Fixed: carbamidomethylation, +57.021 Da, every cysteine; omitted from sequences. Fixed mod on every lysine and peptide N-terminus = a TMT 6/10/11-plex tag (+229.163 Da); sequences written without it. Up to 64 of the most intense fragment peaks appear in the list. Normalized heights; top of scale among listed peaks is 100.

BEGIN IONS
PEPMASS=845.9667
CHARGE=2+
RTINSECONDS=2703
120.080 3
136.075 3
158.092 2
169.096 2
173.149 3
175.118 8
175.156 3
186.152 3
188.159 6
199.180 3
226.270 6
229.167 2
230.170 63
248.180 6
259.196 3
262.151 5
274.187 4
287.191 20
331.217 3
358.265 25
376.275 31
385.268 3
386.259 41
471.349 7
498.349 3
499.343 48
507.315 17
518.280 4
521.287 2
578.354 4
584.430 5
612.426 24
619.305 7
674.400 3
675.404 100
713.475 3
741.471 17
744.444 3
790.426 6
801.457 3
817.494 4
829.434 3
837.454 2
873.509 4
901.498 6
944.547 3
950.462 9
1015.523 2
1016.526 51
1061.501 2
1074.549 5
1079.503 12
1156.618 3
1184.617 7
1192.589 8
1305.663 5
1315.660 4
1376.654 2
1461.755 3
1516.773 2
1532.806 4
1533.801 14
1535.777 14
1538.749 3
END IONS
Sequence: GVLIECDPAMK
How sure: 0.99
Modifications: only the fixed ones
Chemical formula: C68[13C]8H129N15[15N]2O21S2
Precursor error: -0.6 ppm
Cleavages seen: 10 of 10
From protein: General transcription factor IIH subunit 5 (GTF2H5, Q6ZYL4)
Precursor neutral mass: 1689.919 Da
Order not fixed by the main ion series: none
What each peak is:
376.275,y1
507.315,y2
578.354,y3
675.404,y4
790.426,y5
950.462,y6
1079.503,y7
1192.589,y8
1305.663,y9
287.191,b1
386.259,b2
499.343,b3
612.426,b4
741.471,b5
901.498,b6
1016.526,b7
1184.617,b9
1315.660,b10
1061.501,y7-H2O
259.196,a1
358.265,a2
471.349,a3
584.430,a4
713.475,a5
873.509,a6
1156.618,a9
837.454,parent-NH3^2
169.096,int. PA
230.170,intact tag

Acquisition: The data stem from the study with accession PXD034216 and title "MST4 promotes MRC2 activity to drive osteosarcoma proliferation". The sample under study is from Homo sapiens. Experimental condition: strain: SaOS-2; material: osteosarcoma cells; tmt mix: MST4 overexpression and empty vector control, three replicates each. The protein sample was treated with trypsin for digestion. Which instrument and fragmentation? Orbitrap Fusion and HCD.